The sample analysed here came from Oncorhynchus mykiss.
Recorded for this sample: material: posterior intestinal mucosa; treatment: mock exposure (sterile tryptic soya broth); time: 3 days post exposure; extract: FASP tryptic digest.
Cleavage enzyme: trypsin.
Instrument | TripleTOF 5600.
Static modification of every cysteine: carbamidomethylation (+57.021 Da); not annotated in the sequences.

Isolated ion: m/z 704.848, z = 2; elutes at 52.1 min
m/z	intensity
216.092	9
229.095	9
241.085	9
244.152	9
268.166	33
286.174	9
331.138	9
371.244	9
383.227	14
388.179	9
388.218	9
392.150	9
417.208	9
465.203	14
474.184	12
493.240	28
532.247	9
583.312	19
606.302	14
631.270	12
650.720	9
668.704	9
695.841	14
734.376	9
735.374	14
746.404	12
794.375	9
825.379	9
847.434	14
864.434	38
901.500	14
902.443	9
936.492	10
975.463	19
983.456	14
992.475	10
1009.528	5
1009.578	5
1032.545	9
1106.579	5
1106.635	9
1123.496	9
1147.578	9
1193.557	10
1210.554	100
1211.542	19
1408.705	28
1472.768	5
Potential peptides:
1. VVSMQEEISQMK (probable, 90%)
Formula: C58H101N15O21S2
Share of listed intensity explained: 35%
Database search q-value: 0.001
Matched peaks: 268.166 = b3-H2O | 286.174 = b3 | 493.240 = y4 | 695.841 = parent-H2O(2+) | 735.374 = y6 | 975.463 = y8-NH3 | 992.475 = y8 | 1123.496 = y9 | 1210.554 = y10